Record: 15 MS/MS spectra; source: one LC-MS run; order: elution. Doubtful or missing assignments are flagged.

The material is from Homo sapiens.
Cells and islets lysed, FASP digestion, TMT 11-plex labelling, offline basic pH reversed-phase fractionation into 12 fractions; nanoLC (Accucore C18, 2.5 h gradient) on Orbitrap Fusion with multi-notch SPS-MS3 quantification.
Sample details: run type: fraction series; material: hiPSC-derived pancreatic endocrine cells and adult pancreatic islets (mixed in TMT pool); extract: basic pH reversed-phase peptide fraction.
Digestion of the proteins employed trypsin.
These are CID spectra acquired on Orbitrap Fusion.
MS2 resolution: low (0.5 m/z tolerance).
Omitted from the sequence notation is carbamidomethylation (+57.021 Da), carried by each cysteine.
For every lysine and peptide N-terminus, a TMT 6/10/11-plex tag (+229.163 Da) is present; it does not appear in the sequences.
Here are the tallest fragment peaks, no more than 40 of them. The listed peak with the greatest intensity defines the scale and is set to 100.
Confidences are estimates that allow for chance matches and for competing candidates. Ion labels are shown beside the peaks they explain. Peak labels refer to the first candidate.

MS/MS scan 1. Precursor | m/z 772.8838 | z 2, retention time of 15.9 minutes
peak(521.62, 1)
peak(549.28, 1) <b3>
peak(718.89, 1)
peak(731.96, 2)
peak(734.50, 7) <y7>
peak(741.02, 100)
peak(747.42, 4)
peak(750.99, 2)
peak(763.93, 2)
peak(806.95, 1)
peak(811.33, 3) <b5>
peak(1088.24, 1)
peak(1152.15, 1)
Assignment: YGVM[Oxidation]DTTTAQGR (confidence 90%)
Modifications: oxidation on M4
Precursor mass error: +1.7 ppm
Intensity explained: 9%
Protein match: Dehydrogenase/reductase SDR family member 7B (DHRS7B, Q6IAN0)
Location: 256-267

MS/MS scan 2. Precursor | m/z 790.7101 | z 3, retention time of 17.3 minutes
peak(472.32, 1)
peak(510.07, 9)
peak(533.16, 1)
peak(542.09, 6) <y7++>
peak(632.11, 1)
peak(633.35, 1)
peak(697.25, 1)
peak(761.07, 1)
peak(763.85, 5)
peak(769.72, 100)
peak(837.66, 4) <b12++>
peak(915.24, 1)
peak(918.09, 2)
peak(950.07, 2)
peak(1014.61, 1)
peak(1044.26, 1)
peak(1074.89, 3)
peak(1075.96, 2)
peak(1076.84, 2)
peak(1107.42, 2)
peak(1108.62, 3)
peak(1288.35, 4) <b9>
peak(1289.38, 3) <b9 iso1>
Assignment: LEGQEEEEDNRDSSM[Oxidation]K (confidence 90%)
Modifications: oxidation on M15
Precursor mass error: +1.1 ppm
Intensity explained: 11%
Protein match: Chromogranin-A (CHGA, P10645)
Location: 358-373

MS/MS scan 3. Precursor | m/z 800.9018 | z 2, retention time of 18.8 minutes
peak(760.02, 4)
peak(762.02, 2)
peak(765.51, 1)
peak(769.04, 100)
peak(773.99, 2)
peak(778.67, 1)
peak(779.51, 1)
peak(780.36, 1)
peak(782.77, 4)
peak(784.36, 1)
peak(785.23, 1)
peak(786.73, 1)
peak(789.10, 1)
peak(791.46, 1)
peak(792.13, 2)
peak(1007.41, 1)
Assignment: SVGQGYSVGQSM[Oxidation]R (confidence 60%)

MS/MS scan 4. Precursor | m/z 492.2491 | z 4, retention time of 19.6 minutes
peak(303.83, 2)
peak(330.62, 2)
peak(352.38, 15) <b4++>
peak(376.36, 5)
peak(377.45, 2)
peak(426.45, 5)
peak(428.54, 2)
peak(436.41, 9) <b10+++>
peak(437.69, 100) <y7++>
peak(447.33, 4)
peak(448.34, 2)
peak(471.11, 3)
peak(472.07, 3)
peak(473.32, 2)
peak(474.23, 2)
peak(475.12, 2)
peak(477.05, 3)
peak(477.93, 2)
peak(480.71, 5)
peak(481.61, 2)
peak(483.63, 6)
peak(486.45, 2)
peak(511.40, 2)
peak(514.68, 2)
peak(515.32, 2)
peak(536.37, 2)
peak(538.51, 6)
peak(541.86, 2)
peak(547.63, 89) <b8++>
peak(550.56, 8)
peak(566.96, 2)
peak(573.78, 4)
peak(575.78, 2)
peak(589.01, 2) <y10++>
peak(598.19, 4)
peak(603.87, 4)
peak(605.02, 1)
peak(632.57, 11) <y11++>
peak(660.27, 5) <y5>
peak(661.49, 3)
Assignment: TRTDSTSDGRPAWMR (confidence 85%)
Modifications: only the fixed ones
Precursor mass error: -0.8 ppm
Intensity explained: 71%
Protein match: Cytoplasmic dynein 1 heavy chain 1 (DYNC1H1, Q14204)
Location: 4364-4378

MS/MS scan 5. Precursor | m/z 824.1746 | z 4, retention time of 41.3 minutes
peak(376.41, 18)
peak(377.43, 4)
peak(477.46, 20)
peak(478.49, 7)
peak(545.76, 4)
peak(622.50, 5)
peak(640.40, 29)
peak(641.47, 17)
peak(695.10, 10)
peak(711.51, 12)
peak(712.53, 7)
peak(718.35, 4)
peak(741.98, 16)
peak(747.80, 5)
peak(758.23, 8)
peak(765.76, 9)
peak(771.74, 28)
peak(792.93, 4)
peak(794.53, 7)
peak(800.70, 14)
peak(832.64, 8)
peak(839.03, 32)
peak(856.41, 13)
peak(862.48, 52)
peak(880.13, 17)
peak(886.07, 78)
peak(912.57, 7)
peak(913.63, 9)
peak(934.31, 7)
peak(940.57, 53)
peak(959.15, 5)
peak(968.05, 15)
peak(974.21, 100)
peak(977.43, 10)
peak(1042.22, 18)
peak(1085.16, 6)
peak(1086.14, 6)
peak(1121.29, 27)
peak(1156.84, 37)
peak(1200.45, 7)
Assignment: no reliable match

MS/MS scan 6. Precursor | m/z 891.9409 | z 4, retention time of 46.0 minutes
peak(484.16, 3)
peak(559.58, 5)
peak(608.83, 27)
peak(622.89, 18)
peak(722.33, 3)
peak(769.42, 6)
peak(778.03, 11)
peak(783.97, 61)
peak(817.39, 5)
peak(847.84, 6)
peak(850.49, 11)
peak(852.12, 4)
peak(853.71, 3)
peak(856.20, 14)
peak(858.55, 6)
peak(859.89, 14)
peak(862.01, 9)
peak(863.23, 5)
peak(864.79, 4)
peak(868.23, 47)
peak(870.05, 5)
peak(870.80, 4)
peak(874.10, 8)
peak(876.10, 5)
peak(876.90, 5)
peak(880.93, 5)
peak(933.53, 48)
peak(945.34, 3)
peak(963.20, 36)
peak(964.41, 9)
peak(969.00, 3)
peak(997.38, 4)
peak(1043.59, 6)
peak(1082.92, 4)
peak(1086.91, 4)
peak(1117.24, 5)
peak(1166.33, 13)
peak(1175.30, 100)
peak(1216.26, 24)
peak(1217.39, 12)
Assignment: no reliable match

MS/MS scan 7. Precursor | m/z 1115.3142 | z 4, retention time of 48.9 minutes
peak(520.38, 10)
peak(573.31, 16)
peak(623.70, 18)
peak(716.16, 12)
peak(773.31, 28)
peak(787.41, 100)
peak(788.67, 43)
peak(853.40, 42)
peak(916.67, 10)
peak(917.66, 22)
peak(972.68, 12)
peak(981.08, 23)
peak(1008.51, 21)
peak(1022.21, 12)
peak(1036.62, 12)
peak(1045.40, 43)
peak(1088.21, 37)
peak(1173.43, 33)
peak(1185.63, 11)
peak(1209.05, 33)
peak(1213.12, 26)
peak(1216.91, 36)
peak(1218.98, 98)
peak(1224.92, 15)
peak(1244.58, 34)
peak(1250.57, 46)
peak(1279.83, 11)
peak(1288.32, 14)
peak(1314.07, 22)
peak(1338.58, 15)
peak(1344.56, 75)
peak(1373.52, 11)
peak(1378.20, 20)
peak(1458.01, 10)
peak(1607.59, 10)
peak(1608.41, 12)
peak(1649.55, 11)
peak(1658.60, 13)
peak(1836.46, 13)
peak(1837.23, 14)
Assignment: not identified

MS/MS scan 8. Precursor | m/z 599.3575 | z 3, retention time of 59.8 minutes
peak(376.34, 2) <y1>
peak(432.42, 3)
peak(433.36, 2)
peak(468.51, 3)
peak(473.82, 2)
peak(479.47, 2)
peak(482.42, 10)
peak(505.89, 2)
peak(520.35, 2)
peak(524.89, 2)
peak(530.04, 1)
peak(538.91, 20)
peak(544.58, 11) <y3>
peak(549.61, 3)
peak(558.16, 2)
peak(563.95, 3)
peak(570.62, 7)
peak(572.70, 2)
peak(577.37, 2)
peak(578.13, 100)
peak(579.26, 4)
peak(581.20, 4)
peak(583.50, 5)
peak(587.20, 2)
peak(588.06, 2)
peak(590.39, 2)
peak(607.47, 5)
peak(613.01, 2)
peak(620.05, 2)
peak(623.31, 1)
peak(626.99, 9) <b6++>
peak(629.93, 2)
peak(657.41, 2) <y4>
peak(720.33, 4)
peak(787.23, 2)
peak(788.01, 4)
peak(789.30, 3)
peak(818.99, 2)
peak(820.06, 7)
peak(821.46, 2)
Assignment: FKEM[Oxidation]ELPAK (confidence 90%)
Modifications: oxidation on M4
Precursor mass error: -0.9 ppm
Intensity explained: 10%
Protein match: Plectin (PLEC, Q15149)
Location: 461-469

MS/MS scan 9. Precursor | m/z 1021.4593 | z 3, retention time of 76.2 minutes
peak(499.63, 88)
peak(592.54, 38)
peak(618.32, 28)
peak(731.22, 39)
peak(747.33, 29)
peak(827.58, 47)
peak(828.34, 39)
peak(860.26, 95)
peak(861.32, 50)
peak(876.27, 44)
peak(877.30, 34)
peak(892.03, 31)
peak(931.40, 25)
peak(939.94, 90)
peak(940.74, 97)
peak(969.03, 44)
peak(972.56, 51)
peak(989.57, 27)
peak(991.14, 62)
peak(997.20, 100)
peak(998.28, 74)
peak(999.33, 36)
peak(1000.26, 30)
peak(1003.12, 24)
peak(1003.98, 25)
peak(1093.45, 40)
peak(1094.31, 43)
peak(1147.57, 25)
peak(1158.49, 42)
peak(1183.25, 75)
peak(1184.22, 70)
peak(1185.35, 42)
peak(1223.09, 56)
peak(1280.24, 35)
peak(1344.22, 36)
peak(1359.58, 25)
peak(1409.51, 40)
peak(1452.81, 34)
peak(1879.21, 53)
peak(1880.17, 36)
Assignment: none found

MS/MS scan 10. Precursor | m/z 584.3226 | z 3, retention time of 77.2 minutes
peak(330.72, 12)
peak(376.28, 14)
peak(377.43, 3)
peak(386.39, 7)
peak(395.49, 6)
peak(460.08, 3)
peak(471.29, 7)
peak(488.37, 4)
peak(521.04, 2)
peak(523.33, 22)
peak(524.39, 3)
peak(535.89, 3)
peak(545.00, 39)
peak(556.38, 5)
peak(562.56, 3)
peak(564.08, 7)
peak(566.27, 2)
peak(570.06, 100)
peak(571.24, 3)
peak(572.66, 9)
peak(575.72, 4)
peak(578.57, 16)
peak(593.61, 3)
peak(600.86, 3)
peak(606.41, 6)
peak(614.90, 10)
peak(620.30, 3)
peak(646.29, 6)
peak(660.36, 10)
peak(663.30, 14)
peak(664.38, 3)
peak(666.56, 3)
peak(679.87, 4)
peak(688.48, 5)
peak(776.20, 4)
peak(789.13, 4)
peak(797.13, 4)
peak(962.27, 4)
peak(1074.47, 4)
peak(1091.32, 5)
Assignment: none found

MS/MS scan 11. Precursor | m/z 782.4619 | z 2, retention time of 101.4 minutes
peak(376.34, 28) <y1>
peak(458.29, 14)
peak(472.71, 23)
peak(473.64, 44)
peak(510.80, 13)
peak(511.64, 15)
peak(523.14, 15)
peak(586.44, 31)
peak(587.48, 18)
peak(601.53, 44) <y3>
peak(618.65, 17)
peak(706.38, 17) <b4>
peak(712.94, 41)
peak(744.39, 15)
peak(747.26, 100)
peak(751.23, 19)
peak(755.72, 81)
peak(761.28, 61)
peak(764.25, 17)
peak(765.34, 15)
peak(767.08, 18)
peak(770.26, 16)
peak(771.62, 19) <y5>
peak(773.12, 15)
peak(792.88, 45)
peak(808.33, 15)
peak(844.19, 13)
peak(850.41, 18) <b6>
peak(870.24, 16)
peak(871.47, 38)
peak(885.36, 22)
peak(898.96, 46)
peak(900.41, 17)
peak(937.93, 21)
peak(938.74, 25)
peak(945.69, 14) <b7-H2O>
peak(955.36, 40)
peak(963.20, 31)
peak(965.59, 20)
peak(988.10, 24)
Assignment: SELFSGLPQK (confidence 90%)
Modifications: only the fixed ones
Precursor mass error: +1.2 ppm
Intensity explained: 13%
Protein match: Probable arginine--tRNA ligase, mitochondrial (RARS2, Q5T160)
Location: 116-125

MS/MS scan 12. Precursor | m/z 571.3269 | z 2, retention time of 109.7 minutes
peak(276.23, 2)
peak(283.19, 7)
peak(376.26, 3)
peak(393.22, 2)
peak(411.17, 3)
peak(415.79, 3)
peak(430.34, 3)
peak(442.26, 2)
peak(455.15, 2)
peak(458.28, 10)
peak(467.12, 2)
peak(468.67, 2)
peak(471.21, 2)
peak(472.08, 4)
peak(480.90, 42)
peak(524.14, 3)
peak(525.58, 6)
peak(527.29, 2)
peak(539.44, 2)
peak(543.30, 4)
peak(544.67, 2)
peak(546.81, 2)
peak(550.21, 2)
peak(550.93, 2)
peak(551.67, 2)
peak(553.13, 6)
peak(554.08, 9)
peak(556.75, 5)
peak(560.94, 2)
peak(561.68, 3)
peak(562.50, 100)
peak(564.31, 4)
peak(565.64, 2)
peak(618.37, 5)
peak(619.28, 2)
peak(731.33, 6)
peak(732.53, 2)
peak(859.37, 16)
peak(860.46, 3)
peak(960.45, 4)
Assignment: no peptide assigned

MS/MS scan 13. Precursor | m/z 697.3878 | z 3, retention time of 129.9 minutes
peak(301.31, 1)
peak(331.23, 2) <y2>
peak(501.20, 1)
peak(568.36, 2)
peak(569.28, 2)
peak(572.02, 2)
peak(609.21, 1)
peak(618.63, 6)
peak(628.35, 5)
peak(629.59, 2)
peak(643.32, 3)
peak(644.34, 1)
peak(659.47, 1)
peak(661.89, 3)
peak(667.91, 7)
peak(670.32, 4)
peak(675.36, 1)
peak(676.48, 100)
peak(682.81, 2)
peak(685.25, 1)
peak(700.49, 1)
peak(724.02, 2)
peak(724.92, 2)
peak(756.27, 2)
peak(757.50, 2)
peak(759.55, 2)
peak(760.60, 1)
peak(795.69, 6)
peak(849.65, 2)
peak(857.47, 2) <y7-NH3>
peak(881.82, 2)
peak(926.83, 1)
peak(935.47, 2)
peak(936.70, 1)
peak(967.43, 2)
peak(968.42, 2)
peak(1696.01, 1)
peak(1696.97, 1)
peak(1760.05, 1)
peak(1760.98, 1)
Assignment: VM[Oxidation]TDLGSGPITLLTDRR (confidence 90%)
Modifications: oxidation on M2
Precursor mass error: +0.5 ppm
Intensity explained: 3%
Protein match: Laminin subunit alpha-1 (LAMA1, P25391)
Location: 2365-2381

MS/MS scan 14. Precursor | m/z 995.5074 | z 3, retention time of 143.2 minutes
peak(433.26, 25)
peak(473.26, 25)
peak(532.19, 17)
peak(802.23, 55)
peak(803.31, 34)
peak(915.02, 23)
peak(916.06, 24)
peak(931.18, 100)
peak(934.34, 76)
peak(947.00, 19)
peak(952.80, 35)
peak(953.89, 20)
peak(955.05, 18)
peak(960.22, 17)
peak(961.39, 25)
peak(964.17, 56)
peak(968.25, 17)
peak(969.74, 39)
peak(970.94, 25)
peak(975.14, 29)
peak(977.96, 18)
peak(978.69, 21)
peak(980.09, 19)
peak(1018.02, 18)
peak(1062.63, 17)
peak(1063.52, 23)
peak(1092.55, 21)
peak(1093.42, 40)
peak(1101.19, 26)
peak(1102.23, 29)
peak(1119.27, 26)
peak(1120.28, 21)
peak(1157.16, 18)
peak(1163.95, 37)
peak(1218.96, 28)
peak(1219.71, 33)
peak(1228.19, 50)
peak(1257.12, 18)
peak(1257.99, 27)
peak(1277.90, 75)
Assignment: no confident match

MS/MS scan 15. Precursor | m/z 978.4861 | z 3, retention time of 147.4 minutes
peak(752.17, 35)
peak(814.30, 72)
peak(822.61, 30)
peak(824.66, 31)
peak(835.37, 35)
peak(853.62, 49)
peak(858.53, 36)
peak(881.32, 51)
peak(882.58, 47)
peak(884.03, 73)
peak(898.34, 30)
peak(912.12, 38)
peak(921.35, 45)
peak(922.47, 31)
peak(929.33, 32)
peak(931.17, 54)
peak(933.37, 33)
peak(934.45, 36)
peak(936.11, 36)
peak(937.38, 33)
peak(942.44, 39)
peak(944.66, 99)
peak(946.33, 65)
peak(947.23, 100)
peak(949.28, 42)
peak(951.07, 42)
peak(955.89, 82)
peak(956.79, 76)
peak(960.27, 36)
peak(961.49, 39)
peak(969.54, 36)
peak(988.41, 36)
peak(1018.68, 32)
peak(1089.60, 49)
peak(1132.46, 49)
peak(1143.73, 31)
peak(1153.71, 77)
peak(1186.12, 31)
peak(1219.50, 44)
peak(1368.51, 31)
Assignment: not identified